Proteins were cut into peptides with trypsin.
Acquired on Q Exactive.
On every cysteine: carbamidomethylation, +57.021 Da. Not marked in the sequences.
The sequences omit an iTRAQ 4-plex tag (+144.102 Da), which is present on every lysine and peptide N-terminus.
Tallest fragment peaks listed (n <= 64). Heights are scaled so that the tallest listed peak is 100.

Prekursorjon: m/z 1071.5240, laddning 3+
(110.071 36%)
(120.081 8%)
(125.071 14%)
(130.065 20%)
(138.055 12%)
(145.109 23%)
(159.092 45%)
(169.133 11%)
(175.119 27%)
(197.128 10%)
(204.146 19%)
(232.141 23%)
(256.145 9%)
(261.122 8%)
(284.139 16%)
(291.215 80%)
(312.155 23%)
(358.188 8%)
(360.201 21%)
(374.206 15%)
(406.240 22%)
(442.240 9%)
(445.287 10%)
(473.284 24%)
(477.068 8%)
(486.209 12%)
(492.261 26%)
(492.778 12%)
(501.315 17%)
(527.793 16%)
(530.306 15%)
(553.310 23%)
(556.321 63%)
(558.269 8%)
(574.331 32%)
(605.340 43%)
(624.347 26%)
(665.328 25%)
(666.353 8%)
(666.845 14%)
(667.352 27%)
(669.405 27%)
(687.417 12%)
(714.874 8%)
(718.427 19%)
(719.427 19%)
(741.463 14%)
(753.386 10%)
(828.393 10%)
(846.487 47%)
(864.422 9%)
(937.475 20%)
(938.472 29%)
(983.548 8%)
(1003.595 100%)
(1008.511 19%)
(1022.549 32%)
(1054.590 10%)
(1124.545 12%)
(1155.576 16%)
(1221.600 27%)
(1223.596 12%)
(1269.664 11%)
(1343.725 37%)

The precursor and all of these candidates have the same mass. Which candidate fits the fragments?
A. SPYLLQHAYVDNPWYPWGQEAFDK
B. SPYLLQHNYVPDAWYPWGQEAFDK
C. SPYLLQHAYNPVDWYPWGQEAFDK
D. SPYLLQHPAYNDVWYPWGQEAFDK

Candidate C, SPYLLQHAYNPVDWYPWGQEAFDK.

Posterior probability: 99%
Explained peaks:
m/z 291.22: y1
m/z 406.24: y2
m/z 553.31: y3
m/z 624.35: y4
m/z 753.39: y5
m/z 938.47: y7
m/z 1124.55: y8
m/z 1221.60: y9
m/z 232.14: b1
m/z 492.26: b3
m/z 605.34: b4
m/z 718.43: b5
m/z 846.49: b6
m/z 983.55: b7
m/z 1054.59: b8
m/z 527.79: b8^2+
m/z 666.35: b10^2+
m/z 714.87: b11^2+
m/z 864.42: y6-NH3
m/z 204.15: a1
m/z 169.13: PV-CO internal
m/z 197.13: PV internal
m/z 256.15: PW-CO internal
m/z 261.12: PY internal
m/z 284.14: PW internal
m/z 312.16: PVD internal
m/z 374.21: PYL internal
m/z 486.21: HAYN internal
m/z 110.07: immonium H
m/z 120.08: immonium F
m/z 159.09: immonium W
m/z 145.11: whole tag